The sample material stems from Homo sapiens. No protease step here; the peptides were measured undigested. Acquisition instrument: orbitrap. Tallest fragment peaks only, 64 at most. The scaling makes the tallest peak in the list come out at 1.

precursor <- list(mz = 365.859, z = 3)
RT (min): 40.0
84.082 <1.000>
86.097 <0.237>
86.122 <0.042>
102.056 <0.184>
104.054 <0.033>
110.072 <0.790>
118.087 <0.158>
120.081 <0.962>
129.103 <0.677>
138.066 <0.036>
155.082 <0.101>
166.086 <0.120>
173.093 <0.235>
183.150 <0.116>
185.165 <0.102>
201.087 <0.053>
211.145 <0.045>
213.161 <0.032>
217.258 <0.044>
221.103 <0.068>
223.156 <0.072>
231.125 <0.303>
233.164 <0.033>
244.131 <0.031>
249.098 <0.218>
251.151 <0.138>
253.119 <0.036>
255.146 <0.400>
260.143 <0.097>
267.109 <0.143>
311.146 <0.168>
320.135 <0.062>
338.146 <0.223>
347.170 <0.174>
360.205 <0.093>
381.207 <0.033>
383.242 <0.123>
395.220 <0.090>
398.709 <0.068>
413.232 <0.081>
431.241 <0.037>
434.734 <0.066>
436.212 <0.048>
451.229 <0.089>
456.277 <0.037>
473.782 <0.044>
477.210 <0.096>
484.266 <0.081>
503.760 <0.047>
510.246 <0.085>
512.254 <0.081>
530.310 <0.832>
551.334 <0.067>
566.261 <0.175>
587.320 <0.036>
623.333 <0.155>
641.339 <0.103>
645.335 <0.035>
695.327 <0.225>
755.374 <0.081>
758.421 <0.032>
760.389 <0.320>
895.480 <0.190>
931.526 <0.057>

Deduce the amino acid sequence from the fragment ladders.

Precursor at m/z 365.859 and 3+, hence neutral mass 1094.555 Da.

y series, read from the C-terminus, starting from water plus a proton (19.018):
y1 118.087: +99.069 = V
y2 255.146: +137.059 = H
y3 383.242: +128.096 = K
y4 530.310: +147.068 = F
y5 645.335: +115.025 = D
y6 758.421: +113.086 = L/I
y7 895.480: +137.059 = H
Last y ion to whole peptide (MH+): 200.08 = a gap that could be A + E

The b-ion series, read from the N-terminus, with a start of 1.007 (one proton):
b2 201.087: +200.080 = a gap that could be A + E, or C + P
b3 338.146: +137.059 = H
b4 451.229: +113.083 = L/I
b5 566.261: +115.032 = D

These singly charged ions give only part of the sequence: [200.080]HLDFKHV. L is written for L/I.

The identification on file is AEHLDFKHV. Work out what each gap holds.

AE accounts for the 200.080 gap (calc. 200.080).
Whole peptide: calculated 1094.551 Da, measured 1094.555.

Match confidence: 99%
Peak identities: 84.08 -> immonium K-NH3, 86.10 -> immonium L/I, 102.06 -> immonium E, 110.07 -> immonium H, 118.09 -> y(1), 120.08 -> immonium F, 173.09 -> a(2), 201.09 -> b(2), 223.16 -> int(HL-CO), 249.10 -> int(EH-H2O), 251.15 -> int(HL), 255.15 -> y(2), 267.11 -> int(EH), 320.14 -> b(3)-H2O, 338.15 -> b(3), 383.24 -> y(3), 413.23 -> int(FKH), 451.23 -> b(4), 503.76 -> y(8)-H2O²⁺, 530.31 -> y(4), 566.26 -> b(5), 645.34 -> y(5), 758.42 -> y(6), 895.48 -> y(7)